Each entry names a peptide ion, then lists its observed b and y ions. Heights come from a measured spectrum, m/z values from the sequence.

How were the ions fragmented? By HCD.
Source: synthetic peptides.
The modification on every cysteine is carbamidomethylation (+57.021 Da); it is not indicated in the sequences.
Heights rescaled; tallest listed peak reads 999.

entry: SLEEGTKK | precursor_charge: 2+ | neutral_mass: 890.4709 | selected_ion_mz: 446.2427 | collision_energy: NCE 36
mz	RelativeIntensity	Annotation
147.113	260	y1
201.123	529	b2
275.208	310	y2
330.166	40	b3
346.185	40	y6++
376.255	80	y3
402.727	70	y7++
433.277	420	y4
562.320	430	y5
691.362	999	y6
804.446	50	y7
END

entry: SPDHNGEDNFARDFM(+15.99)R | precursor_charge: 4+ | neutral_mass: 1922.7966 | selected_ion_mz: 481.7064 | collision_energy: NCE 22
mz	RelativeIntensity	Annotation
185.092	80	b2
276.114	80	b5++
304.625	80	b6++
369.146	240	b7++
396.514	40	y9+++
406.198	240	y6++
426.660	160	b8++
437.178	80	b4
479.732	360	y7++
483.681	80	b9++
496.549	40	y12+++
536.753	320	y8++
542.236	80	y13+++
580.578	679	y14+++
594.267	679	y9++
612.929	999	y15+++
658.788	120	y10++
687.299	120	y11++
744.320	40	y12++
END

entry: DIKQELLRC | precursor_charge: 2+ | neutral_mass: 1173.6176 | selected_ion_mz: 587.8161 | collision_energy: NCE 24
mz	RelativeIntensity	Annotation
179.048	45	y1
335.150	136	y2
357.213	45	b3
448.234	91	y3
473.761	999	y7++
485.272	91	b4
498.795	318	b8++
530.303	818	y8++
561.318	136	y4
614.314	45	b5
690.360	272	y5
818.419	500	y6
946.514	136	y7
END

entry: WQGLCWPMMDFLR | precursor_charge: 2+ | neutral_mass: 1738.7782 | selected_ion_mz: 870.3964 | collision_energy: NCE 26
mz	RelativeIntensity	Annotation
175.119	40	y1
288.203	20	y2
315.145	290	b2
372.167	190	b3
435.271	90	y3
485.251	80	b4
548.259	10	y8++
550.298	50	y4
645.281	50	b5
681.339	50	y5
777.357	60	y12++
812.379	50	y6
831.361	50	b6
909.432	999	y7
1095.511	350	y8
1255.542	440	y9
1368.626	90	y10
1425.648	769	y11
1553.706	20	y12
END

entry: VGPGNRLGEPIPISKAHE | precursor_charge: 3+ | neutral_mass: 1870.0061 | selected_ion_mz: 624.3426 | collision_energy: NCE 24
mz	RelativeIntensity	Annotation
391.214	999	y7++
440.735	91	b9++
489.262	477	b10++
496.282	182	y9++
545.804	568	b11++
571.283	91	y5
594.330	23	b12++
684.367	45	y6
781.420	931	y7
857.965	68	y16++
880.464	159	b9
886.476	91	y17++
991.557	45	y9
1090.600	272	b11
END

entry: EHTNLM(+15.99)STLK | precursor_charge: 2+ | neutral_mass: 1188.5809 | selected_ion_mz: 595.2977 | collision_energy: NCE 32
mz	RelativeIntensity	Annotation
147.113	549	y1
260.197	150	y2
267.109	959	b2
361.245	90	y3
368.156	120	b3
448.277	150	y4
530.776	210	y9++
595.312	999	y5
708.396	140	y6
742.319	60	b6
822.439	250	y7
923.487	639	y8
930.399	50	b8
1043.483	60	b9
END

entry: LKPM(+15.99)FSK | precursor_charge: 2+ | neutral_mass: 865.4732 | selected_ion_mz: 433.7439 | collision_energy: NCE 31
mz	RelativeIntensity	Annotation
147.113	30	y1
234.145	40	y2
242.186	120	b2
313.154	110	y5++
377.202	100	y6++
381.213	170	y3
528.249	50	y4
625.301	999	y5
753.396	20	y6
END

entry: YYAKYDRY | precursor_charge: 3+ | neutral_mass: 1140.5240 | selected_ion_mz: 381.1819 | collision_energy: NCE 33
mz	RelativeIntensity	Annotation
182.081	30	y1
338.182	220	y2
372.687	140	y5++
408.206	100	y6++
453.209	380	y3
489.738	50	y7++
616.273	999	y4
744.367	370	y5
815.405	230	y6
END

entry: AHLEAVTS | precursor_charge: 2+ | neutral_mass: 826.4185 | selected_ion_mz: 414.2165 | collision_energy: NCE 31
mz	RelativeIntensity	Annotation
106.050	519	y1
207.098	480	y2
209.103	839	b2
261.637	10	b5++
322.187	450	b3
361.695	20	b7++
451.230	539	b4
522.267	999	b5
621.336	340	b6
722.383	30	b7
END